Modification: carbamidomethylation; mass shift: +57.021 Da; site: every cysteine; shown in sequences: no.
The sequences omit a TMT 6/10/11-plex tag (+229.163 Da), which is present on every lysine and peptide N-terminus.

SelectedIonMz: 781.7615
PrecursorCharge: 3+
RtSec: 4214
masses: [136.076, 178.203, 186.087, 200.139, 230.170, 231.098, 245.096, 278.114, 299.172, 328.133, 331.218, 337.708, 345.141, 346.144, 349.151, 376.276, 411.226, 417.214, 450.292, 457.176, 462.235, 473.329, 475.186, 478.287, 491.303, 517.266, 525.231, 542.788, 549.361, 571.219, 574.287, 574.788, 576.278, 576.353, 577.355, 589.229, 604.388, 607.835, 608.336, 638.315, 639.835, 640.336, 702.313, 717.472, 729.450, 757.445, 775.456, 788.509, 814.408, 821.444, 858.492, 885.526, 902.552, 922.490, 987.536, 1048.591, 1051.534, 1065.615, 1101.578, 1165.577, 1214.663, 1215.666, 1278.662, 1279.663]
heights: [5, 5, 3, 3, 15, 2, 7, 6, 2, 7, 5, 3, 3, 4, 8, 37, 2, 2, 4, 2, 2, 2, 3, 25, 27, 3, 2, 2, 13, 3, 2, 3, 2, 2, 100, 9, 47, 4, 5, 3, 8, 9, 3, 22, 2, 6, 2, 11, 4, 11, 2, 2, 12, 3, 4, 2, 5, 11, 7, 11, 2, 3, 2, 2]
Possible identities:
1. TFVPM(ox)TENIYNAIIDK: confident, 99%
Modified residues: oxidation on M5 | Measured neutral mass: 2342.263 Da
Fragment assignments: {"y1 +K": 376.276, "y2 +D": 491.303, "y3 +I": 604.388, "y4 +I": 717.472, "y5 +A": 788.509, "y6 +N": 902.552, "y7 +Y": 1065.615, "b1 +T": 331.218, "b2 +F": 478.287, "b3 +V": 577.355, "b5 +PM(ox)": 821.444, "b6 +T": 922.490, "b7 +E": 1051.534, "b8 +N": 1165.577, "b9 +I": 1278.662, "y6-NH3": 885.526, "y7-NH3": 1048.591, "b5-CH4SO": 757.445, "b6-CH4SO": 858.492, "b7-CH4SO": 987.536, "b8-CH4SO": 1101.578, "b9-CH4SO": 1214.663, "a2": 450.292, "a3": 549.361, "internal-NA": 186.087, "internal-TE": 231.098, "internal-PM(ox)": 245.096, "internal-YN": 278.114, "internal-NAI": 299.172, "internal-PM(ox)T-H2O": 328.133, "internal-TEN": 345.141, "internal-PM(ox)T": 346.144, "internal-YNA": 349.151, "internal-IYNA": 462.235, "internal-PM(ox)TE": 475.186, "internal-PM(ox)TEN": 589.229, "internal-PM(ox)TENI": 702.313, "Imm-Y": 136.076, "cleaved tag": 230.170, "b9-CH4SO isotope": 1215.666, "b9 isotope": 1279.663}

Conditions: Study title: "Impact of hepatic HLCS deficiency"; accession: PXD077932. Origin (species): Mus musculus. Study of how liver-specific loss of the biotin ligase Hlcs, which removes all biotin-dependent carboxylation, changes the liver proteome. Livers of 24 h fasted Hlcs floxed mice injected with eGFP (control) or iCre virus were pooled in one TMT 10-plex set and fractionated into 24 fractions. Experimental condition: run type: fraction series; material: liver; genotype: Hlcs floxed; time: 24 h fasted; tmt mix: eGFP-injected control and iCre-injected Hlcs liver knockout; fraction: 9. The proteins were cleaved with trypsin. Fragment spectra were generated by HCD and measured on Orbitrap Fusion Lumos.